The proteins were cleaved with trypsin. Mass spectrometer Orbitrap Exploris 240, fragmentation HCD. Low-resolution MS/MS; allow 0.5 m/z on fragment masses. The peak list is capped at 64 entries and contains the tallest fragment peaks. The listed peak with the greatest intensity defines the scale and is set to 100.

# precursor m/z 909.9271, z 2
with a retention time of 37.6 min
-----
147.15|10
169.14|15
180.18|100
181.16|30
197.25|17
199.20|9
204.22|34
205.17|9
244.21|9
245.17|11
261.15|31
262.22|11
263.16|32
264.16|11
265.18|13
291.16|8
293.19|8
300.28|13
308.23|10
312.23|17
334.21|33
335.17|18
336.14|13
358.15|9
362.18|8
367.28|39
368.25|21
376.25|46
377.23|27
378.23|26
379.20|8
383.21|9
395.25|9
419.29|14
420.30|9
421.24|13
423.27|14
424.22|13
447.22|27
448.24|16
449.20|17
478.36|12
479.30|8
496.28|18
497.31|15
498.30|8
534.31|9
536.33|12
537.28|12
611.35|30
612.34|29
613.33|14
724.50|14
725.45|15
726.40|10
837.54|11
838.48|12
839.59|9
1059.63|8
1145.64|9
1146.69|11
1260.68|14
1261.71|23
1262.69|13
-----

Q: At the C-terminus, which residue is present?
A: Lysine, symbol K.

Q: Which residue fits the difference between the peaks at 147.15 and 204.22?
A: That is a gap of 57.07, so it matches glycine (G) (residue mass 57.02).

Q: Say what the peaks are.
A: {"147.15": "y1", "204.22": "y2", "367.28": "y3", "496.28": "y4", "611.35": "y5", "724.50": "y6", "837.54": "y7", "261.15": "b2", "376.25": "b3", "447.22": "b4", "358.15": "b3-H2O", "419.29": "a4"}

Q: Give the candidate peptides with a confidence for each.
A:
* LM[Oxidation]DAIDSGYLIDEYGK [high, 99%]